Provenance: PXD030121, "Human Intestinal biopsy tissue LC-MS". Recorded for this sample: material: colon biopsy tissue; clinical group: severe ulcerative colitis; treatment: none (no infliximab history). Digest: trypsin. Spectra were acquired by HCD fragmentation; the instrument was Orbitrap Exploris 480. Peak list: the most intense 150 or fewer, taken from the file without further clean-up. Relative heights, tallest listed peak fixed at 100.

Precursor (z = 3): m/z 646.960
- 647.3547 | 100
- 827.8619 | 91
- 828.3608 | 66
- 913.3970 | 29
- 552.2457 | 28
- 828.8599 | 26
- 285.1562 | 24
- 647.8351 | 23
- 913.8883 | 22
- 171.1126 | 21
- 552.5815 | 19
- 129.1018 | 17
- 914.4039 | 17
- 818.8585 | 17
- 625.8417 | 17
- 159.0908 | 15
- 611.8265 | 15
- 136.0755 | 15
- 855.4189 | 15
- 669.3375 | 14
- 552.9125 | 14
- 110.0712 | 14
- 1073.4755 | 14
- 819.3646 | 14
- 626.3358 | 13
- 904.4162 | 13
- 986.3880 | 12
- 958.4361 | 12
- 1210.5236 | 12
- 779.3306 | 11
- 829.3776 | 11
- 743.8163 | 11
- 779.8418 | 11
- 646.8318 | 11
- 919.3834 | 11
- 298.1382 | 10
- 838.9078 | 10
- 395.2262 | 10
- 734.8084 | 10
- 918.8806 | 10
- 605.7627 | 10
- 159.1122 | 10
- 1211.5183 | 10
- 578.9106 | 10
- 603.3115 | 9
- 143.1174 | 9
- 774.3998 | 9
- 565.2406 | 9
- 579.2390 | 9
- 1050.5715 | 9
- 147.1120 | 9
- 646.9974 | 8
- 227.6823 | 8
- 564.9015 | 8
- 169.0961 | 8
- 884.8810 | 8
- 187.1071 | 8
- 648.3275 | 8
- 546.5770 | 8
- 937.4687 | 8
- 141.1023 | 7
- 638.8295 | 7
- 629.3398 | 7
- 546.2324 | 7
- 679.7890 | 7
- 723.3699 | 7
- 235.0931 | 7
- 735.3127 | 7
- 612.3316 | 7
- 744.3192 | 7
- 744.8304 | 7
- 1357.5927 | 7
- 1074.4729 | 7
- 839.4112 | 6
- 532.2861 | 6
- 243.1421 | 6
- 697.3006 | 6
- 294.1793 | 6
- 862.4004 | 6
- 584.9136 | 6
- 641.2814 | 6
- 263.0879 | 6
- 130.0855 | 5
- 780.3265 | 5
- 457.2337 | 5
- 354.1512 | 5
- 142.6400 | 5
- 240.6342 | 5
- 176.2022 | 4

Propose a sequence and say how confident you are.
  LGNPAEFHDSSDHHTFK [firm, 99%]

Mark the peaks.
147.1120 y_1 +K | 294.1793 y_2 +F | 395.2262 y_3 +T | 532.2861 y_4 +H | 669.3375 y_5 +H | 958.4361 y_8 +SSD | 1073.4755 y_9 +D | 1210.5236 y_10 +H | 605.7627 y_10 2+ | 1357.5927 y_11 +F | 743.8163 y_12 2+ +E | 779.3306 y_13 2+ +A | 827.8619 y_14 2+ +P | 552.2457 y_14 3+ | 884.8810 y_15 2+ +N | 913.3970 y_16 2+ +G | 171.1126 b_2 +LG | 285.1562 b_3 +N | 129.1018 y_1-H2O | 130.0855 y_1-NH3 | 734.8084 y_12-H2O 2+ | 818.8585 y_14-H2O 2+ | 143.1174 a_2 | 641.2814 p-NH3 3+ | 141.1023 internal-PA-CO | 169.0961 internal-PA | 298.1382 internal-PAE | 110.0712 imm. H | 552.5815 y_14 3+ isotope | 552.9125 y_14 3+ 2nd isotope | 735.3127 y_12-H2O 2+ isotope | 744.3192 y_12 2+ isotope | 819.3646 y_14-H2O 2+ isotope | 828.3608 y_14 2+ isotope | 828.8599 y_14 2+ 2nd isotope | 1074.4729 y_9 isotope | 1211.5183 y_10 isotope